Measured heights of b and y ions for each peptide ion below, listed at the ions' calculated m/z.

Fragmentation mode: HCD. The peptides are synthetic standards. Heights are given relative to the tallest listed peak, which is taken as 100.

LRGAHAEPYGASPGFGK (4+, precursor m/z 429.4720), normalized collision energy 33
147.113/7.06 [y1]  204.134/26.64 [y2]  253.142/43.04 [y5^2+]  268.159/26.12 [b5^2+]  270.192/0.51 [b2]  278.152/0.46 [b8^3+]  296.658/4.60 [y6^2+]  303.677/24.57 [b6^2+]
327.214/0.41 [b3]  332.177/0.56 [y7^2+]  351.203/17.42 [y3]  368.198/100.00 [b7^2+]  398.251/3.64 [b4]  404.204/1.15 [b12^3+]  408.224/42.09 [y4]  416.725/52.64 [b8^2+]
498.257/9.79 [b9^2+]  505.277/58.74 [y5]  526.767/39.53 [b10^2+]  535.310/20.08 [b5]  562.286/7.20 [b11^2+]  592.309/9.62 [y6]  605.802/0.44 [b12^2+]  606.347/11.22 [b6]
663.346/0.56 [y7]  720.367/2.27 [y8]  735.390/75.05 [b7]  832.442/0.63 [b8]  1052.527/1.87 [b10]

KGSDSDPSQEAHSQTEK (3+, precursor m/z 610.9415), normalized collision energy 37
147.113/25.39 [y1]  186.124/7.12 [b2]  273.156/2.68 [b3]  276.155/8.72 [y2]  295.624/0.96 [b6^2+]  344.151/4.90 [b7^2+]  365.180/11.66 [y6^2+]  377.203/14.40 [y3]
387.667/3.21 [b8^2+]  388.183/14.20 [b4]  400.698/6.18 [y7^2+]  451.696/0.91 [b9^2+]  465.220/1.51 [y8^2+]  475.215/5.41 [b5]  505.262/6.72 [y4]  516.217/2.83 [b10^2+]
529.249/2.87 [y9^2+]  551.736/1.04 [b11^2+]  572.765/6.58 [y10^2+]  590.242/100.00 [b6]  592.294/43.97 [y5]  620.265/6.37 [b12^2+]  621.291/34.50 [y11^2+]  663.781/5.54 [b13^2+]
678.805/2.84 [y12^2+]  687.294/3.05 [b7]  722.321/2.66 [y13^2+]  727.811/4.02 [b14^2+]  729.353/34.45 [y6]  774.326/14.82 [b8]  778.335/1.81 [b15^2+]  779.834/0.86 [y14^2+]
800.390/23.47 [y7]  823.350/0.82 [y15^2+]  842.856/2.90 [b16^2+]  851.861/3.62 [y16^2+]  902.385/9.80 [b9]  929.432/18.10 [y8]  1031.428/5.86 [b10]  1057.491/5.03 [y9]
1102.465/9.34 [b11]  1144.523/8.65 [y10]  1239.524/1.10 [b12]  1241.576/10.60 [y11]  1326.556/1.34 [b13]  1356.603/0.73 [y12]  1443.635/0.91 [y13]

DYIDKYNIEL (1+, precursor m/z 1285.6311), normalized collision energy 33
279.098/100.00 [b2]  374.229/1.66 [y3]  392.182/35.06 [b3]  488.271/1.96 [y4]  507.209/21.66 [b4]  635.304/24.29 [b5]  779.430/6.03 [y6]  798.367/42.09 [b6]
894.457/4.32 [y7]  912.410/17.02 [b7]  1025.494/4.59 [b8]